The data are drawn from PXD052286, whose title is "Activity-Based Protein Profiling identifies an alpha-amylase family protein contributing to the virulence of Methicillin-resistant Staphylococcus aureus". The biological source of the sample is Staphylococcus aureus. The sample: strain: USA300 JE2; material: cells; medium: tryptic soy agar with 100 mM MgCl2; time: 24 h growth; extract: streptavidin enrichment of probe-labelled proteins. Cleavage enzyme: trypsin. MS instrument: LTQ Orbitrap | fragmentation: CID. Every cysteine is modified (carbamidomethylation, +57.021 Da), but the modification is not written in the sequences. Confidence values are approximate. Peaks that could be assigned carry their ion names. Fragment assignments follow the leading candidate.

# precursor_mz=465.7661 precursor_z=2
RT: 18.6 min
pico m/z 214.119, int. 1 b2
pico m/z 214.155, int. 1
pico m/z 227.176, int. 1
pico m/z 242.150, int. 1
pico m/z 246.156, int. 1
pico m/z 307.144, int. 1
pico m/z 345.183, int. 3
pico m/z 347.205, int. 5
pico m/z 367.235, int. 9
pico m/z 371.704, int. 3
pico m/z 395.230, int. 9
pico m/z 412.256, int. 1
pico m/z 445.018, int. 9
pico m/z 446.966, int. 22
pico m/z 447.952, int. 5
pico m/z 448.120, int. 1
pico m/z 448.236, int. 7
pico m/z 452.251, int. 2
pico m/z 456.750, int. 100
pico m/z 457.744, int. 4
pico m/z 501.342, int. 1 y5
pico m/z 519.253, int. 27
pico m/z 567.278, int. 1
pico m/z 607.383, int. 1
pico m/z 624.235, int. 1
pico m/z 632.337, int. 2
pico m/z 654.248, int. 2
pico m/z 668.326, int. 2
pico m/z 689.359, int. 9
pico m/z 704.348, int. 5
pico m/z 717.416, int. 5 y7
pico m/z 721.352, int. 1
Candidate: VNSEIGALK, fairly high
Modifications: none | Formula: C40H71N11O14 | Calculated mass: 929.5182 Da | Explained intensity: 3% | Cleavages seen: 2 of 8 | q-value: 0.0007 | Protein: Arginine deiminase (arcA, P63553) | Order taken from the database: V1-N2, S3-E4, I5-K9